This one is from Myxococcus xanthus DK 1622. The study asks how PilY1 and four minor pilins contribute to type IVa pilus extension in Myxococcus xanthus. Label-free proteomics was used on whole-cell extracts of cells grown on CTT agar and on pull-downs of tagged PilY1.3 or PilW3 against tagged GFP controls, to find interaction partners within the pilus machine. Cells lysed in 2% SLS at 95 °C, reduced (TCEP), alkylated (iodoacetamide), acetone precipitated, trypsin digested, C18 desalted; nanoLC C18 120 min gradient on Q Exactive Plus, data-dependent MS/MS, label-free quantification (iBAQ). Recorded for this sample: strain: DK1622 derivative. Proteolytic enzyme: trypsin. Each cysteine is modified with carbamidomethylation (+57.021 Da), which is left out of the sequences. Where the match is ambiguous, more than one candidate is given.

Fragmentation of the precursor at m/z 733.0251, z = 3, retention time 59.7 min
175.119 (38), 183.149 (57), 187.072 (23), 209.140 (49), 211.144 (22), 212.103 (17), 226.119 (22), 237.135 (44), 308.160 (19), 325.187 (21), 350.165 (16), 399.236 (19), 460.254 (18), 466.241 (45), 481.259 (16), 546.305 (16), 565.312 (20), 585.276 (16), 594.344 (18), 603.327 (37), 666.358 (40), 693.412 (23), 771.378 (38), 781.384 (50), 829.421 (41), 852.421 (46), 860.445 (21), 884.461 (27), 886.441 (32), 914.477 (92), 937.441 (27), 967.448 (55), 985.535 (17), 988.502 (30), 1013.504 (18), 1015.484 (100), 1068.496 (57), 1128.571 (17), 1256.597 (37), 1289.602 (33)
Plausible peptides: {"RIEFGPEGELTDADTVYQR via the M+1 peak": "highly likely"}
Share of listed intensity explained: 48% | Cleavages seen: 14 of 18
Peak identities: b9 = 1015.484, y9 = 1068.496, y8 = 967.448, y6 = 781.384, y7 = 852.421, y3 = 466.241, b7 = 829.421, y5 = 666.358, y1 = 175.119, b5 = 603.327, b8 = 886.441, EG internal = 187.072, y4 = 565.312, b3 = 399.236, b10 = 1128.571, b4 = 546.305